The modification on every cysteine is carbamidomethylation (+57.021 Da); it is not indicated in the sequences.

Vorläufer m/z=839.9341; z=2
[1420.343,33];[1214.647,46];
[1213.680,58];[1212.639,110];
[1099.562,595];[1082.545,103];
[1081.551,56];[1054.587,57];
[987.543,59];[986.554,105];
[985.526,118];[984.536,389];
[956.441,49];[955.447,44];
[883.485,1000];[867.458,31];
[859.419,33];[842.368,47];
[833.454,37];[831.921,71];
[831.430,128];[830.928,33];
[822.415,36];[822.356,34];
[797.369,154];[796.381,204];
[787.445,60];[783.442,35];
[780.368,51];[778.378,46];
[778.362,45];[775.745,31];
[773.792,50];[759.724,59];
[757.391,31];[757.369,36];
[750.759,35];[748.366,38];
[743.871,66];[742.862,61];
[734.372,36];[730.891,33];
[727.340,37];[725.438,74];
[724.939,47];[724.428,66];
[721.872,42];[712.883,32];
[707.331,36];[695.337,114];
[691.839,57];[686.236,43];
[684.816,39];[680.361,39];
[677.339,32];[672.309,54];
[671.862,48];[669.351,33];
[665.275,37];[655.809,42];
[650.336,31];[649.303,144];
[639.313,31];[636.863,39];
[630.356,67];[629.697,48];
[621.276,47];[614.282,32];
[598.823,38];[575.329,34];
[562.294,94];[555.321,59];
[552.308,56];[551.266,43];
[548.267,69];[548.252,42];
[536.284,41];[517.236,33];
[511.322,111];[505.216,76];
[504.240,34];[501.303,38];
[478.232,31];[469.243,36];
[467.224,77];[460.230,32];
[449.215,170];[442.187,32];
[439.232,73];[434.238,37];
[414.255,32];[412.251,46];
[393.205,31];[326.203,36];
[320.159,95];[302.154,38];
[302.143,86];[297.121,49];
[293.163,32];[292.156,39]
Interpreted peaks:
mz,ion
501.303,y4
630.356,y5
883.485,y8
984.536,y9
1099.562,y10
1212.639,y11
680.361,y12++
730.891,y13++
320.159,b3
467.224,b4
695.337,b6
796.381,b7
1081.551,y10-H2O
1082.545,y10-NH3
671.862,y12-NH3++
721.872,y13-H2O++
757.391,y14-H2O++
302.154,b3-H2O
449.215,b4-H2O
562.294,b5-H2O
677.339,b6-H2O
778.378,b7-H2O
439.232,a4
830.928,precursor-H2O++
831.430,precursor-NH3++
Best hit: FATFLDTPGVENLVR (prob. 0.99)
Modifications: none
Monoisotopic mass: 1677.8726 Da
Mass error: -11.3 ppm
Cleavages seen: 8 of 14
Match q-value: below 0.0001

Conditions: Conditions of this sample: organism: Macaca fascicularis; material: sperm. The peptides result from digestion with trypsin. Acquisition was done on timsTOF Pro.